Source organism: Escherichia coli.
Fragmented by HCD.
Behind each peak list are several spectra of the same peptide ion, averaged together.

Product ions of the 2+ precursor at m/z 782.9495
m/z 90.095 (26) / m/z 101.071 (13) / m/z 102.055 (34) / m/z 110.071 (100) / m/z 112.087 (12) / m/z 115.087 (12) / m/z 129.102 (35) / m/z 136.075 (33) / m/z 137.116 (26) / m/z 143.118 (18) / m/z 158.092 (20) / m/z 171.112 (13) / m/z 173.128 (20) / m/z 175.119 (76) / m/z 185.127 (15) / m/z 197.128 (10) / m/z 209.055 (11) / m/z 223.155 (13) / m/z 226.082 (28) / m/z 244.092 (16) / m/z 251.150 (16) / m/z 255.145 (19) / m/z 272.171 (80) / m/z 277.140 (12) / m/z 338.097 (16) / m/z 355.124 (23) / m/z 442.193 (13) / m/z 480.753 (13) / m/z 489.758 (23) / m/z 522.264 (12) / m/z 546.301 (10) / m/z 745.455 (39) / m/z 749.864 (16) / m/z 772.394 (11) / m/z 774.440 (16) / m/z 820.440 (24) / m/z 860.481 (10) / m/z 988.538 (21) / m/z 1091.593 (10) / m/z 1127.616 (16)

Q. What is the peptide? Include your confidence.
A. GLLHRQDASLVSIR
Probability correct: 99%

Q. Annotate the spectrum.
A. 101.071 Q immonium; 110.071 H immonium; 112.087 R-NH3 immonium; 143.118 a2; 158.092 y1-NH3; 171.112 b2; 175.119 y1; 223.155 int LH-CO; 244.092 int QD; 251.150 int LH; 480.753 b9-H2O++; 489.758 b9++; 546.301 b10++; 745.455 y7; 774.440 precursor-NH3++; 820.440 b7; 860.481 y8; 988.538 y9; 1091.593 b10; 1127.616 y10-NH3

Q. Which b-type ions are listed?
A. b2, b7, b9 and b10.

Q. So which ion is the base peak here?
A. You are looking at H immonium at m/z 110.071, which corresponds to the immonium ion of histidine.

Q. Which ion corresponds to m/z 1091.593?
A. The peak at m/z 1091.593 is assigned to b10, which represents the first 10 residues (GLLHRQDASL), charge 1+.